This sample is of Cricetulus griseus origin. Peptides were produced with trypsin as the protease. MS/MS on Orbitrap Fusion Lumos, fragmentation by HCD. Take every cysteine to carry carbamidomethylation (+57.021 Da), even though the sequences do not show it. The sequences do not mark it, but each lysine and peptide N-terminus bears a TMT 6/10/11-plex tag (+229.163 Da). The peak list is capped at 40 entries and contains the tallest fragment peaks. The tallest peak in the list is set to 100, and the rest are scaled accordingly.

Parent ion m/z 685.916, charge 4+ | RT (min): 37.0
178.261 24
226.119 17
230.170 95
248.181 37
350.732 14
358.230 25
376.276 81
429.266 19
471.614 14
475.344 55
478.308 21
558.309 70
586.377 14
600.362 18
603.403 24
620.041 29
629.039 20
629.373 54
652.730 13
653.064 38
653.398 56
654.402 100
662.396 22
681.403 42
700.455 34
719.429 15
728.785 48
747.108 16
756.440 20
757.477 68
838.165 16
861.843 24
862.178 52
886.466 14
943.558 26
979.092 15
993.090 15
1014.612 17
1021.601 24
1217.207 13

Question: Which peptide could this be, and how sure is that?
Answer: QAEPPKKETTSVGPQVK
Posterior probability: 0.99
Runners-up: nothing close

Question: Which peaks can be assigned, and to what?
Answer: 230.170 intact tag, 350.732 y4^2, 358.230 b1, 376.276 y1, 429.266 b2, 475.344 y2, 558.309 b3, 586.377 y3-17, 603.403 y3, 629.039 b11^3, 700.455 y4, 757.477 y5

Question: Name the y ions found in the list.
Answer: y1, y2, y3, y4 and y5.

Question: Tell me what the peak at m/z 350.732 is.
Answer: That's y4^2 at m/z 350.732, in other words the last 4 residues (PQVK), charge 2+.